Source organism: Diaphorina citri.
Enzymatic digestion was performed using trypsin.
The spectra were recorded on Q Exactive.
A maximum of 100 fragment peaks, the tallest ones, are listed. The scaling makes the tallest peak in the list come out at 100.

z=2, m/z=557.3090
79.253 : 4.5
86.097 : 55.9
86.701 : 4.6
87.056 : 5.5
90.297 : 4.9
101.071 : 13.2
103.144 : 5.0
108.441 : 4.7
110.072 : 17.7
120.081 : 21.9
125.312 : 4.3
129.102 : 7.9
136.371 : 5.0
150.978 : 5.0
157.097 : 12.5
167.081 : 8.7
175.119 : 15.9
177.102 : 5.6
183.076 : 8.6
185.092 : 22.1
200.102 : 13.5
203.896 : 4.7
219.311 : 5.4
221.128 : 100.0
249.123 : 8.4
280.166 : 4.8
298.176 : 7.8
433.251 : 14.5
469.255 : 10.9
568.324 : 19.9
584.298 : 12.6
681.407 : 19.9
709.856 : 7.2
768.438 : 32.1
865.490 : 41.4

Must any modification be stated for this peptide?
No, none.

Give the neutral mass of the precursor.
1112.603 Da; that is (m/z − 1.00728) times 2.

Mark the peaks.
{"175.12": "y1 +R", "469.26": "y3 +FF", "568.32": "y4 +V", "681.41": "y5 +L", "768.44": "y6 +S", "865.49": "y7 +P", "433.25": "y7^2", "249.12": "b2 +TF", "221.13": "a2", "157.10": "int PS-CO", "167.08": "int PS-H2O", "185.09": "int PS", "280.17": "int PSL-H2O", "298.18": "int PSL", "86.10": "imm(L/I)", "120.08": "imm(F)"}

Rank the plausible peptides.
TFPSLVFFR, probability 99%

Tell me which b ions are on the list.
b2.

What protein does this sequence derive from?
Uncharacterized protein LOC103525042 (LOC103525042, A0A1S4ET08), residues 378 to 386.

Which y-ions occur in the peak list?
y1, y3, y4, y5, y6 and y7.

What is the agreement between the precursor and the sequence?
theoretical_mz=557.3082; error=+1.4 ppm.